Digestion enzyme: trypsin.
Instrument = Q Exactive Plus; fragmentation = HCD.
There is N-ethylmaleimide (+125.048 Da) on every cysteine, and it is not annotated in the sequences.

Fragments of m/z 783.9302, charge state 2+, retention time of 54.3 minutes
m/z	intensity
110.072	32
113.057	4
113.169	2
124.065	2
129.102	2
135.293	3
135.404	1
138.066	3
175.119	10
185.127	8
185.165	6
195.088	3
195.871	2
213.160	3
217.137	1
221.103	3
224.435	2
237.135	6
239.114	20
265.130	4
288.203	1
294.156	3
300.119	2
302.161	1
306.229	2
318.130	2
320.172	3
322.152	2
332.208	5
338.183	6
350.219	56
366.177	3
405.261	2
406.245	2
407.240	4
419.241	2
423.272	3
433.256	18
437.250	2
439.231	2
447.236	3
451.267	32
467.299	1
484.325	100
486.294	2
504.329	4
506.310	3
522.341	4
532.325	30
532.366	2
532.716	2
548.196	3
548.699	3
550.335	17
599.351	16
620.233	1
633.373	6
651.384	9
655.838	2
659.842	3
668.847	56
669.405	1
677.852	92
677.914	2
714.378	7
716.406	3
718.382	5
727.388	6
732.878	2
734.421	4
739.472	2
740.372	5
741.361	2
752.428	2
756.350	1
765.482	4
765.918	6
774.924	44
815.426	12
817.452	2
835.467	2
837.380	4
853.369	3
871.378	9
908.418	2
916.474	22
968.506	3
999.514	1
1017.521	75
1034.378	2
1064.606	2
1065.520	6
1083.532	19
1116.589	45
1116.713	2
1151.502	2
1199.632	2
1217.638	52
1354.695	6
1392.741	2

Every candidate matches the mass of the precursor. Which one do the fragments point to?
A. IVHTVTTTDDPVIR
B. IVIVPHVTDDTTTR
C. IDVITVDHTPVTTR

A

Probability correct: 0.99
Annotation: 484.325 is y4; 677.852 is y12^2; 1017.521 is y9; 350.219 is b3; 668.847 is y12-H2O^2; 1217.638 is y11; 1116.589 is y10; 774.924 is p-H2O^2; 110.072 is immonium H; 451.267 is b4; 532.325 is b5-H2O; 916.474 is y8; 239.114 is int HT; 1083.532 is b10; 433.256 is b4-H2O; 550.335 is b5; 599.351 is y5; 815.426 is y7; 175.119 is y1; 651.384 is b6; 714.378 is y6; 633.373 is b6-H2O; 185.165 is a2; 1354.695 is y12; 237.135 is int VH; 727.388 is y13^2; 338.183 is int VHT; 1065.520 is b10-H2O; 718.382 is y13-H2O^2; 332.208 is b3-H2O; 522.341 is a5; 734.421 is b7-H2O; 320.172 is int VHT-H2O; 423.272 is a4; 213.160 is b2; 968.506 is b9; 221.103 is int HT-H2O; 835.467 is b8-H2O; 1199.632 is y11-H2O; 439.231 is int HTVT; 752.428 is b7; 318.130 is int TTD; 437.250 is int VHTV; 300.119 is int TTD-H2O; 1392.741 is b13; 288.203 is y2; 999.514 is y9-H2O; 467.299 is y4-NH3